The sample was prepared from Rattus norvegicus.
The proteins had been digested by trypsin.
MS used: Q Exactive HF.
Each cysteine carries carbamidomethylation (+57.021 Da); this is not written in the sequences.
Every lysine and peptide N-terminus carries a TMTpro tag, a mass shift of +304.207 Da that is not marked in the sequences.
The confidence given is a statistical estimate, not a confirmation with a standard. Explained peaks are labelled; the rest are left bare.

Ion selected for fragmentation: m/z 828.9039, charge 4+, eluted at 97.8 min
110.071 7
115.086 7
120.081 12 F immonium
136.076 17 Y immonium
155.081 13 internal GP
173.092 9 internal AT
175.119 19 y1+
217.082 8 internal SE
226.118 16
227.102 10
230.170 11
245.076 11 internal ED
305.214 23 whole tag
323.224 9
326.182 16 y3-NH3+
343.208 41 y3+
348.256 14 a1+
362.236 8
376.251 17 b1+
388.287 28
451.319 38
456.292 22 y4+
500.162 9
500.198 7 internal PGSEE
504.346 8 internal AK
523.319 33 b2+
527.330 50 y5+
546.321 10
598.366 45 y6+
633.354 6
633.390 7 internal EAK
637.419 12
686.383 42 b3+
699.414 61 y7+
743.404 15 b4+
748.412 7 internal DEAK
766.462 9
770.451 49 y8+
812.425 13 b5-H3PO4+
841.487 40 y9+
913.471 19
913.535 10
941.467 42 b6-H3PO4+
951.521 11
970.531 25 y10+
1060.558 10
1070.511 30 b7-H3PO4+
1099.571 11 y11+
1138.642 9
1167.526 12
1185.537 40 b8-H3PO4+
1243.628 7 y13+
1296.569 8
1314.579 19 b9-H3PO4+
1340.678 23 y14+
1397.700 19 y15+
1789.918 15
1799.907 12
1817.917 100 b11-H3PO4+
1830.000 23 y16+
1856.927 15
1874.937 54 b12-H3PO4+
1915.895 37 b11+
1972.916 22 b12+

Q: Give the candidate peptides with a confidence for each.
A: {"AFYGS[Phospho]EEDEAKGPGSEEAATAALPAR": "99%"}

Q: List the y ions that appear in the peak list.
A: y1, y3, y4, y5, y6, y7, y8, y9, y10, y11, y13, y14, y15 and y16.

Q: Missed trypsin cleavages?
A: Missed cleavages: 1; C-terminal to K11.

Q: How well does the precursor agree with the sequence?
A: The deviation from the calculated m/z of 828.9034 is +0.6 ppm.